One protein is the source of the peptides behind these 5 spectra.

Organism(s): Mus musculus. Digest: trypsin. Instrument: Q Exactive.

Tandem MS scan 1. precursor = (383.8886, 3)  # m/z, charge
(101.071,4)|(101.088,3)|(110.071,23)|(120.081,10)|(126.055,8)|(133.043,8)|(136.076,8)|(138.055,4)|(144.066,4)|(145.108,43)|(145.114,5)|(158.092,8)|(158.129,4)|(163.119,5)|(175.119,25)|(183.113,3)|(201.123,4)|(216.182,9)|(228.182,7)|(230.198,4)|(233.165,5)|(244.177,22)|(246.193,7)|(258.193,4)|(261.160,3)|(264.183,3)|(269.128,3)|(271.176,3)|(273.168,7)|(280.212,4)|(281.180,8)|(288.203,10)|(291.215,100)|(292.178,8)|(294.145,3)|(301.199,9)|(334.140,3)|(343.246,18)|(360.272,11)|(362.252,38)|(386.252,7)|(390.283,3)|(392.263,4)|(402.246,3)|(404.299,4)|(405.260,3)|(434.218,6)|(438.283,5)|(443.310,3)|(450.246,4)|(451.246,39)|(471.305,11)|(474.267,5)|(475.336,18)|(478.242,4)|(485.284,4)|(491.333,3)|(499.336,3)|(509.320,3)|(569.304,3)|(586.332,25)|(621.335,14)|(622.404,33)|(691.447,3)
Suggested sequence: (itraq4)-VVQDLC(cam)K(itraq4) - 98%
Ions assigned: 101.071 imm. Q | 133.043 imm. C(cam) | 145.108 intact tag | 216.182 a1 | 244.177 b1 | 291.215 y1 | 343.246 b2 | 434.218 y2-NH3 | 443.310 a3 | 451.246 y2 | 471.305 b3 | 569.304 b4-NH3 | 586.332 b4

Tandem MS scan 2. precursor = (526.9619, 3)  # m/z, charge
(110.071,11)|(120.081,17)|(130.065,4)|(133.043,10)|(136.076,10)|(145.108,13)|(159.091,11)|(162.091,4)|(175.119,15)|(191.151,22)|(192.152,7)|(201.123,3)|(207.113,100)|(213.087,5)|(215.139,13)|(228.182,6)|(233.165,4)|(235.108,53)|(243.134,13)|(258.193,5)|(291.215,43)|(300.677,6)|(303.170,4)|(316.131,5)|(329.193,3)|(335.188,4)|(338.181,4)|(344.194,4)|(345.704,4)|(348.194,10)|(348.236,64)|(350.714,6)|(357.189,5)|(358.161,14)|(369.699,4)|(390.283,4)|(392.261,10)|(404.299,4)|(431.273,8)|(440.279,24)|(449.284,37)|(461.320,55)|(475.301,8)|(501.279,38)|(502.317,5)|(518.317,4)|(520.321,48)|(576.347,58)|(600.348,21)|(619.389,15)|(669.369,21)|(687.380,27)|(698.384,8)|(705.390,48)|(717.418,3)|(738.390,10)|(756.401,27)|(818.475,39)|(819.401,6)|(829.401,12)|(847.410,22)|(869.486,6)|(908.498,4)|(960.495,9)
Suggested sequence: (itraq4)-LGGEVSC(cam)LVAGTK(itraq4) - 99%
Ions assigned: 133.043 imm. C(cam) | 145.108 intact tag | 258.193 b1 | 291.215 y1 | 392.261 y2 | 431.273 y3-H2O | 449.284 y3 | 501.279 b4 | 520.321 y4 | 600.348 b5 | 619.389 y5 | 669.369 b6-H2O | 687.380 b6 | 829.401 b7-H2O | 847.410 b7 | 960.495 b8

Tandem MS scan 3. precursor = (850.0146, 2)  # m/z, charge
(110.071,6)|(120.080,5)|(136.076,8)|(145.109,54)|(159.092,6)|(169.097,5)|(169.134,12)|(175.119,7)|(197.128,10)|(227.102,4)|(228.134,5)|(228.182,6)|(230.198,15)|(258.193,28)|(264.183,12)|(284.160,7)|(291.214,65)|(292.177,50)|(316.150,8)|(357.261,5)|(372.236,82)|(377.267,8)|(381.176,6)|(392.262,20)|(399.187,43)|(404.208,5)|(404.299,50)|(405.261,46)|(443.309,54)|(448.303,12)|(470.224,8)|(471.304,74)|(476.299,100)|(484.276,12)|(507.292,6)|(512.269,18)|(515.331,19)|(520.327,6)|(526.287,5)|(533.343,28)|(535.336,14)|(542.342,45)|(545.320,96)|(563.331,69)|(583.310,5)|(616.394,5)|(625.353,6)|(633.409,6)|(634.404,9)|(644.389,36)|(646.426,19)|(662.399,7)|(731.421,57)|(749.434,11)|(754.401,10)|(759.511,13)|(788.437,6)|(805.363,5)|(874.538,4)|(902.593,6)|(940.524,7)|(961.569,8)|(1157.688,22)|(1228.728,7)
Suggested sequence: (itraq4)-LNVAPVSDIIEIK(itraq4) - 99%
Ions assigned: 145.109 intact tag | 230.198 a1 | 258.193 b1 | 284.160 internal PVS | 291.214 y1 | 316.150 internal SDI | 372.236 b2 | 399.187 internal PVSD | 404.299 y2 | 443.309 a3 | 471.304 b3 | 512.269 internal PVSDI | 515.331 y3-H2O | 533.343 y3 | 542.342 b4 | 625.353 internal PVSDII | 646.426 y4 | 759.511 y5 | 874.538 y6 | 940.524 b8 | 961.569 y7 | 1157.688 y9 | 1228.728 y10

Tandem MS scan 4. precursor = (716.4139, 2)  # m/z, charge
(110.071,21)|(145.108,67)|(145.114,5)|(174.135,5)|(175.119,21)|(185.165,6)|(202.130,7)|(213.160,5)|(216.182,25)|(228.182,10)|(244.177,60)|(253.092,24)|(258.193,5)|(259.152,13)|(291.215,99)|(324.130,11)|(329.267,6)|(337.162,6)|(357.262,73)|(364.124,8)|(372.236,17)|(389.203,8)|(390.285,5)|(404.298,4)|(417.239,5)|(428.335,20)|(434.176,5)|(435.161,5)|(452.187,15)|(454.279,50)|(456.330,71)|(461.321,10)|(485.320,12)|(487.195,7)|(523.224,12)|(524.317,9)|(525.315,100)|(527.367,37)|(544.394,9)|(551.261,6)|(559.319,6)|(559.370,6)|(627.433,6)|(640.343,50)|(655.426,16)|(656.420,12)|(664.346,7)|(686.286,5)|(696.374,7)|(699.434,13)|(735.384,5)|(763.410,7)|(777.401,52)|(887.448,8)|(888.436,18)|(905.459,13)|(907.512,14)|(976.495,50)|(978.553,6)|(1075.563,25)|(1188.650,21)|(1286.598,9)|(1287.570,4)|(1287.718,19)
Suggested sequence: (itraq4)-VLVAQHDAYK(itraq4) - 99%
Ions assigned: 110.071 imm. H | 145.108 intact tag | 185.165 internal LV-CO | 213.160 internal LV | 216.182 a1 | 244.177 b1 | 253.092 internal HD | 291.215 y1 | 324.130 internal HDA | 329.267 a2 | 337.162 internal AQH | 357.262 b2 | 389.203 y5++ | 428.335 a3 | 452.187 internal AQHD | 454.279 y2 | 456.330 b3 | 487.195 internal HDAY | 525.315 y3 | 527.367 b4 | 627.433 a5 | 640.343 y4 | 655.426 b5 | 777.401 y5 | 887.448 y6-H2O | 888.436 y6-NH3 | 905.459 y6 | 907.512 b7 | 976.495 y7 | 978.553 b8 | 1075.563 y8 | 1188.650 y9

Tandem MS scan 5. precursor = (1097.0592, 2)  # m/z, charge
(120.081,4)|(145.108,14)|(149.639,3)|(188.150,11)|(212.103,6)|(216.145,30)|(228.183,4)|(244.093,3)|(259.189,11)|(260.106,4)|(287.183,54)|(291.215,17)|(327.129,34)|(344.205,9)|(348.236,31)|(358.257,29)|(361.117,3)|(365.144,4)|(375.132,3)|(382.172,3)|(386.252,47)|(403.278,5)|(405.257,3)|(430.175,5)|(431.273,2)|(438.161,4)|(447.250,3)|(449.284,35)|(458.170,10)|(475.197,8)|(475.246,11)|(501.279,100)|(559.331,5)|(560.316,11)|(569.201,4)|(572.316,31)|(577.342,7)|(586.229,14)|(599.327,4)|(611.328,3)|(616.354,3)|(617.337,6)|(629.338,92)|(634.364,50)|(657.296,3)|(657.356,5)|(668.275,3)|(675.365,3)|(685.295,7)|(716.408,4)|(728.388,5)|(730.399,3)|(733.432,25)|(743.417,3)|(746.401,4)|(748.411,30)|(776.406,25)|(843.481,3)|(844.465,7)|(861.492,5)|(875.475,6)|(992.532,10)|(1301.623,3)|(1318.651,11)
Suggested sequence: (itraq4)-AAVDAGFVPNDMQVGQTGK(itraq4) - 99%
Ions assigned: 120.081 imm. F | 145.108 intact tag | 188.150 a1 | 212.103 internal PN | 216.145 b1 | 244.093 internal DAG | 259.189 a2 | 260.106 internal MQ | 287.183 b2 | 291.215 y1 | 327.129 internal PND | 348.236 y2 | 358.257 a3 | 361.117 internal NDM | 375.132 internal DMQ | 386.252 b3 | 431.273 y3-H2O | 449.284 y3 | 458.170 internal PNDM | 501.279 b4 | 559.331 y4-H2O | 560.316 y4-NH3 | 572.316 b5 | 577.342 y4 | 586.229 internal PNDMQ | 611.328 b6-H2O | 616.354 y5-H2O | 617.337 y5-NH3 | 629.338 b6 | 634.364 y5 | 685.295 internal PNDMQV | 716.408 y6-NH3 | 733.432 y6 | 748.411 a7 | 776.406 b7 | 843.481 y7-H2O | 844.465 y7-NH3 | 861.492 y7 | 875.475 b8 | 992.532 y8 | 1301.623 y11-NH3 | 1318.651 y11

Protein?
Electron transfer flavoprotein subunit alpha, mitochondrial (Etfa, Q99LC5).

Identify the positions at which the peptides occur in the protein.
LGGEVSCLVAGTK (47-59), VVQDLCK (63-69), VLVAQHDAYK (76-85), LNVAPVSDIIEIK (127-139), AAVDAGFVPNDMQVGQTGK (250-268).

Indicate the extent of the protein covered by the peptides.
Of 333 residues, they cover 62 (19%).